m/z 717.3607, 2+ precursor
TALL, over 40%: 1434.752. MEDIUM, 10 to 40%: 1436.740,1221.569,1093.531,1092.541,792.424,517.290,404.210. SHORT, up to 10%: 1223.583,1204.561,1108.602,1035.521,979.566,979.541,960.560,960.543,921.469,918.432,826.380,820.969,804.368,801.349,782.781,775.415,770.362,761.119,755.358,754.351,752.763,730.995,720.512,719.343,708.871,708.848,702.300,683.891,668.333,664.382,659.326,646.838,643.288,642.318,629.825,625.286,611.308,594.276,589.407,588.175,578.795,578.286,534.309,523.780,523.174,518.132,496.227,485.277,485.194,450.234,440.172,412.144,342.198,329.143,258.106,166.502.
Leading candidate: VLEGNEQFIN[Deamidated]AAK (90%)
Monoisotopic mass: 1432.7198 Da | Mass error: -9.0 ppm | Matched intensity: 29% | Cleavages seen: 8 of 12 | Measured neutral mass: 1432.707 Da | Order not fixed by the main ion series: V1-L2, N10-K13
Fragment assignments: 258.11 -> int(N[Deamidated]AA); 342.20 -> b(3); 404.21 -> y(4); 517.29 -> y(5); 625.29 -> b(6)-NH3; 642.32 -> b(6); 659.33 -> y(12)-NH3++; 708.85 -> precursor-NH3++; 770.36 -> b(7); 792.42 -> y(7); 921.47 -> y(8); 1035.52 -> y(9); 1092.54 -> y(10); 1204.56 -> y(11)-NH3; 1221.57 -> y(11)

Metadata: Taxonomy: Homo sapiens. The enzyme used for digestion was trypsin. Instrument = timsTOF Pro; fragmentation = CID.